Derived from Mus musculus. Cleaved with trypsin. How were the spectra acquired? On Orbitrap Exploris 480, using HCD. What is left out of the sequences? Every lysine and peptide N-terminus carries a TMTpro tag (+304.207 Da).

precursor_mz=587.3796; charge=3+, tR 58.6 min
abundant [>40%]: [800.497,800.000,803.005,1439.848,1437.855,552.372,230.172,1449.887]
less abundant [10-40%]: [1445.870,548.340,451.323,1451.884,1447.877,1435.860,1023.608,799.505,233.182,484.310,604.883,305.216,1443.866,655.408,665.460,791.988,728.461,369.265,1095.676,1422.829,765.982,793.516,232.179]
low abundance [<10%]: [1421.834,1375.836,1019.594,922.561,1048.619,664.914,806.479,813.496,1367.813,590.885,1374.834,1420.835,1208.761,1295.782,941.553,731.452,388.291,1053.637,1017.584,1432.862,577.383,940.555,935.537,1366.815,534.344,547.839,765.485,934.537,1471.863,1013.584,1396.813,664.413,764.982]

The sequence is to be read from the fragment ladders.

The precursor ion (m/z 587.3796, charge 3+) has a neutral mass of 1759.117 Da.

y series (read from the C-terminus; start 19.018, water plus a proton):
y1 451.323: +432.305 = K(+304.21)
y2 552.372: +101.049 = T
y3 665.460: +113.088 = L/I
y4 793.516: +128.056 = Q
y5 922.561: +129.045 = E
y6 1023.608: +101.047 = T
Whole peptide (MH+) minus the last y ion: 736.52 = K(+304.21) with the terminal +304.21

Starting from a proton (1.007), the b series reads from the N-terminus:
b 1095.676: +1094.669 = a stretch that the mass alone does not identify
b 1208.761: +113.085 = L/I
Last b -> MH+ - H2O (whole peptide): 533.35 = a gap that could be K(+304.21) + T

The spectrum matches KTEQITK, whose calculated mass is 1759.103 Da. Note that the steps do not separate L from I.

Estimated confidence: very high
Labelled peaks: 305.216 (intact tag), 369.265 (b1++), 451.323 (y1), 484.310 (b3++), 548.340 (b4++), 552.372 (y2), 604.883 (b5++), 655.408 (b6++), 665.460 (y3), 793.516 (y4), 922.561 (y5), 1023.608 (y6), 1095.676 (b4), 1208.761 (b5)